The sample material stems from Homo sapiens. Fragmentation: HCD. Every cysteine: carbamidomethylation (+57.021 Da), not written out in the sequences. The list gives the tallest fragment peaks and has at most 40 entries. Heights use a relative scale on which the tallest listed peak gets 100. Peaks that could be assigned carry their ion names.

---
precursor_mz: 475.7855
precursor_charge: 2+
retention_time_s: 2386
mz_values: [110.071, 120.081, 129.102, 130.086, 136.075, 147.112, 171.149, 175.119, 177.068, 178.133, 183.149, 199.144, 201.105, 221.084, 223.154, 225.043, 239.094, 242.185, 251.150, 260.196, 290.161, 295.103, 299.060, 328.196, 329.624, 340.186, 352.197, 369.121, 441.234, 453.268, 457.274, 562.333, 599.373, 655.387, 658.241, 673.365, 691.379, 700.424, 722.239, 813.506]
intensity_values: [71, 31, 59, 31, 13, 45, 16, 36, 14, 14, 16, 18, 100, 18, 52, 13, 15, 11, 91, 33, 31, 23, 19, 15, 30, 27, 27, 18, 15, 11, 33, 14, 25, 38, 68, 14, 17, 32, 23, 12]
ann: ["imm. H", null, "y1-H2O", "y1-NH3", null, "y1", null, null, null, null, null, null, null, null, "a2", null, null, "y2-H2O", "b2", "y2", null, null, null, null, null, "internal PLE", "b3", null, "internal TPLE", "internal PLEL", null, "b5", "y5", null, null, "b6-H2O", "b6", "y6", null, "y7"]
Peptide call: HLTPLELK
Estimated confidence: 99%
Molecular formula: C44H75N11O12
Intensity explained: 49%
Backbone bonds with an ion: 6 of 7
From protein: Beta-galactosidase-1-like protein 3 (GLB1L3, Q8NCI6)
Measured neutral mass: 949.556 Da
Residues whose order the peaks leave open: P4-L5